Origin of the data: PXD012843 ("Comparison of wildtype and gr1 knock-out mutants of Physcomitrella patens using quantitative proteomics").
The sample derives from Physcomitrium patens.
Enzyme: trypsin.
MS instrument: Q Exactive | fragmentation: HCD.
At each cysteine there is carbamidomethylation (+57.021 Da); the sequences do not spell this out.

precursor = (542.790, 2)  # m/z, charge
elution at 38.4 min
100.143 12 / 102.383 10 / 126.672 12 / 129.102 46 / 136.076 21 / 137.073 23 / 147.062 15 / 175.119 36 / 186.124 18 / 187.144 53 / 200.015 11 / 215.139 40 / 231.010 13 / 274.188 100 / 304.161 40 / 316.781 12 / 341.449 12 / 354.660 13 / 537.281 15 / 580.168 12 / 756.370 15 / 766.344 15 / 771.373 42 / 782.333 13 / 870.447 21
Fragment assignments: 175.119 = y1; 187.144 = a2; 215.139 = b2; 274.188 = y2; 771.373 = y7; 870.447 = y8
Interpretation: TLVSHTGDVR - fairly confident, 90%
Modifications: none | Formula: C45H77N15O16 | Theoretical neutral mass: 1083.5673 Da | Intensity explained: 47% | Backbone bonds with an ion: 4 of 9 | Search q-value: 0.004 | From protein: Uncharacterized protein (LOC112293626, A0A2K1J972) | Protein's organism: Physcomitrium patens | Stretches of unproven order: T1-L2, S4-D8